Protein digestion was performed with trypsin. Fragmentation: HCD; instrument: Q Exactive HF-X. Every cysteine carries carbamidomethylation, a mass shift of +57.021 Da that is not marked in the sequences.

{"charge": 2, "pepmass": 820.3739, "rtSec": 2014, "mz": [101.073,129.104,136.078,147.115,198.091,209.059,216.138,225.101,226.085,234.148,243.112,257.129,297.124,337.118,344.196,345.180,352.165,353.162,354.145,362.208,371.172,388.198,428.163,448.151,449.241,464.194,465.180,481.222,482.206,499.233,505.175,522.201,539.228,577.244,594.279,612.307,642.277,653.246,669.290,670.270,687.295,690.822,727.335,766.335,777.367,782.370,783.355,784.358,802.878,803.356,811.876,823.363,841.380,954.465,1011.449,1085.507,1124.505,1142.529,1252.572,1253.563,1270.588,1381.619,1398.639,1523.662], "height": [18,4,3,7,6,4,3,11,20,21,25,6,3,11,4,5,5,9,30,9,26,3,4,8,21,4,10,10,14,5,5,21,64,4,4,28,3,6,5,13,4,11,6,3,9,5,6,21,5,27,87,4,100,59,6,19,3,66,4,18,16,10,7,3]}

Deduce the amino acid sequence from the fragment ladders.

A neutral mass of 1638.733 Da follows from the precursor at m/z 820.3739 with charge 2+.

Reading from the C-terminal end, the y series starts at water plus a proton (19.018):
y1 147.115: +128.097 = K
y2 234.148: +87.033 = S
y3 362.208: +128.060 = Q
y4 449.241: +87.033 = S
y5 612.307: +163.066 = Y
y6 727.335: +115.028 = D
y7 784.358: +57.023 = G
y8 841.380: +57.022 = G
y9 954.465: +113.085 = L/I
MH+ minus the last y ion: 685.28 = an unassigned stretch

b ladder (N-terminus first), start = proton (1.007):
b? 226.085: +225.078 = an unassigned stretch
b? 354.145: +128.060 = Q
b? 482.206: +128.061 = Q
b? 539.228: +57.022 = G

From b 539.228, y 954.465 and the neutral mass: 147.05 = M(+15.99)

From these steps alone: [gap 225.078]QQGM[Oxidation]LGGDYSQSK. Mass does not tell L from I, so L stands for either.

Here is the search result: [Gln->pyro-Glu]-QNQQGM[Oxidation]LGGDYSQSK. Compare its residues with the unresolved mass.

[Gln->pyro-Glu]-QN weighs 225.075, for the gap of 225.078.
Its calculated mass is 1638.694 Da, and the precursor gives 1638.733.

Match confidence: 90%
Peak labels: immonium Q (101.073), y1-H2O (129.104), immonium Y (136.078), y1 (147.115), a2 (198.091), b2-NH3 (209.059), y2-H2O (216.138), b2 (226.085), y2 (234.148), NQ internal (243.112), QQ internal (257.129), b3-NH3 (337.118), y3-H2O (344.196), y3-NH3 (345.180), b3 (354.145), y3 (362.208), NQQ internal (371.172), y4 (449.241), b4-H2O (464.194), b4-NH3 (465.180), b4 (482.206), b5-NH3 (522.201), b5 (539.228), y5 (612.307), y6 (727.335), y7 (784.358), y8-H2O (823.363), y8 (841.380), y9 (954.465)